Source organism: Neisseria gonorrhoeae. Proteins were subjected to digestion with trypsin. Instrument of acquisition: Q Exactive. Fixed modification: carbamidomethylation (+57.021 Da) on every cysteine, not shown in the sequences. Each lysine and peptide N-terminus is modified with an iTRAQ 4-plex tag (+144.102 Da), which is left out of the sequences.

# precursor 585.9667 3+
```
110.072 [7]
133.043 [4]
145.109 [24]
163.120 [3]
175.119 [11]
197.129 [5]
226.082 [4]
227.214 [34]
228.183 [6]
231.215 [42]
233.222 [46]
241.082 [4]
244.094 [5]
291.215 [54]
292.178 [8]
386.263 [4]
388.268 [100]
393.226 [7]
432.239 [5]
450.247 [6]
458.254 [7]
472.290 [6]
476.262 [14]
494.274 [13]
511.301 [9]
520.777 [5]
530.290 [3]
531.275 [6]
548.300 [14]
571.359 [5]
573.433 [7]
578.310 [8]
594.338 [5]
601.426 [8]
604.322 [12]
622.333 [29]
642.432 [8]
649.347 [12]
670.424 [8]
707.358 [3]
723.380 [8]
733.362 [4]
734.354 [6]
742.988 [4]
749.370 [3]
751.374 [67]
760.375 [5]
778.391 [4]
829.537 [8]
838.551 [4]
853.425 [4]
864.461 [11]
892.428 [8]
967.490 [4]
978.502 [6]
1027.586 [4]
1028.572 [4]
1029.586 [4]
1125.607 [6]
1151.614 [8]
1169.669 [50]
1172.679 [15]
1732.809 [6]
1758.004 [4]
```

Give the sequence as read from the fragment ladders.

The precursor ion (m/z 585.9667, charge 3+) has a neutral mass of 1754.878 Da.

The y ladder begins at 19.018 (water plus a proton) and is read from the C-terminus:
y1 291.215: +272.197 = K(+144.10)
y2 388.268: +97.053 = P
y3 548.300: +160.032 = C(+57.02)
y4 649.347: +101.047 = T
y5 778.391: +129.044 = E
y6 892.428: +114.037 = N
MH+ - last y ion: 863.46 = a gap (residues unknown)

b series, read from the N-terminus, beginning at a proton (1.007):
b1 292.178: +291.171 = F with the terminal +144.10
b2 393.226: +101.048 = T
b3 494.274: +101.048 = T
b4 622.333: +128.059 = Q
b5 751.374: +129.041 = E
b6 864.461: +113.087 = L/I
b7 978.502: +114.041 = N

The matched sequence, FTTQELNETCPK, has a theoretical mass of 1754.875 Da. Caveat: nothing in these steps tells L from I.

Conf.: near certain, 99%
Marked peaks: 388.268 (y2); 751.374 (b5); 291.215 (y1); 622.333 (b4); 145.109 (tag ion); 548.300 (y3); 476.262 (b3-H2O); 494.274 (b3); 649.347 (y4); 604.322 (b4-H2O); 864.461 (b6); 292.178 (b1); 723.380 (a5); 892.428 (y6); 393.226 (b2); 978.502 (b7); 531.275 (y3-NH3); 734.354 (b5-NH3); 244.094 (internal NE); 594.338 (a4); 760.375 (y5-H2O); 778.391 (y5); 133.043 (imm. C(cam)); 226.082 (internal NE-H2O); 733.362 (b5-H2O); 530.290 (y3-H2O)